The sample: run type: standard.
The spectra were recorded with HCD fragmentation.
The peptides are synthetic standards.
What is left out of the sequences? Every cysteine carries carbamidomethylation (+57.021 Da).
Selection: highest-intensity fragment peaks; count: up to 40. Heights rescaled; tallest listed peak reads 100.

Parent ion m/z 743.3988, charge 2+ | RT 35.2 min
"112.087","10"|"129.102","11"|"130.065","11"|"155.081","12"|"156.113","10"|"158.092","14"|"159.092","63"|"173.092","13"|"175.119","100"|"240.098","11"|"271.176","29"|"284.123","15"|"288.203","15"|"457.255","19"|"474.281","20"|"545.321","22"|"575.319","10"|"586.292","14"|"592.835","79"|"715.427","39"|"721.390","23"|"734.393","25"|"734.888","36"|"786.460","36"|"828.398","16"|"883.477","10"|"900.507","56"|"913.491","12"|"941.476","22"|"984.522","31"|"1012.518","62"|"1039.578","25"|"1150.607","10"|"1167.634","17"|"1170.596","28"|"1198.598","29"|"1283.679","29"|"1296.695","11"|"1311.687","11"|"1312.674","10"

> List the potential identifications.
- ATEQRNAGLAWLR (prob. 99%)

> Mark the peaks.
m/z 175.119: y1
m/z 288.203: y2
m/z 474.281: y3
m/z 545.321: y4
m/z 715.427: y6
m/z 786.460: y7
m/z 900.507: y8
m/z 592.835: y10^2
m/z 173.092: b2
m/z 586.292: b5
m/z 828.398: b8
m/z 941.476: b9
m/z 1012.518: b10
m/z 1198.598: b11
m/z 1311.687: b12
m/z 158.092: y1-NH3
m/z 271.176: y2-NH3
m/z 457.255: y3-NH3
m/z 883.477: y8-NH3
m/z 1039.578: y9-NH3
m/z 1167.634: y10-NH3
m/z 1296.695: y11-NH3
m/z 155.081: b2-H2O
m/z 284.123: b3-H2O
m/z 913.491: a9
m/z 984.522: a10
m/z 1170.596: a11
m/z 1283.679: a12
m/z 734.393: parent-H2O^2
m/z 734.888: parent-NH3^2
m/z 112.087: imm. R-NH3
m/z 159.092: imm. W

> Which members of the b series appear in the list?
b2, b5, b8, b9, b10, b11 and b12.

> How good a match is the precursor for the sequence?
With a calculated m/z of 743.3997, the error comes to -1.2 ppm.